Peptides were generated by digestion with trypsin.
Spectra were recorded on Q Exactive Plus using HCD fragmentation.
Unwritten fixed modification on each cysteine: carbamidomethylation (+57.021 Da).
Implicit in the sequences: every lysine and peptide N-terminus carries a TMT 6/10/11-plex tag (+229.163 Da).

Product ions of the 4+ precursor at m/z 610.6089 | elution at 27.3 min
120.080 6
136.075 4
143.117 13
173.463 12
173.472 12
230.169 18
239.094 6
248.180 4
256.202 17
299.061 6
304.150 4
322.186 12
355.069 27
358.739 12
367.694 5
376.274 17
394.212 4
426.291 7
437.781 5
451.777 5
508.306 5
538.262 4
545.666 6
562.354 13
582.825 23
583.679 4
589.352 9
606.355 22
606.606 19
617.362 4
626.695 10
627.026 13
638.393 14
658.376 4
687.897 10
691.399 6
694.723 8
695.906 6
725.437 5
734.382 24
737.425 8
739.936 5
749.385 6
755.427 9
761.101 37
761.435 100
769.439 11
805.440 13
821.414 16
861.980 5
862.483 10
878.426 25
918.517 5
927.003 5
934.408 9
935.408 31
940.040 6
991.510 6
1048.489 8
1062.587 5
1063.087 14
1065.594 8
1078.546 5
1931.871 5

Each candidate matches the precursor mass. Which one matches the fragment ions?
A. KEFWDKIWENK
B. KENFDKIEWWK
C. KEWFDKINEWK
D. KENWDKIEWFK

Option C, KEWFDKINEWK.

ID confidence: 99%
Annotated peaks:
376.274 → y1
562.354 → y2
691.399 → y3
805.440 → y4
918.517 → y5
638.393 → y6²⁺
695.906 → y7²⁺
769.439 → y8²⁺
862.483 → y9²⁺
927.003 → y10²⁺
358.739 → b2²⁺
451.777 → b3²⁺
582.825 → b5²⁺
545.666 → b7³⁺
583.679 → b8³⁺
626.695 → b9³⁺
606.355 → precursor-NH3⁴⁺
120.080 → imm(F)
230.169 → tag ion
606.606 → precursor-NH3⁴⁺ 13C
627.026 → b9³⁺ 13C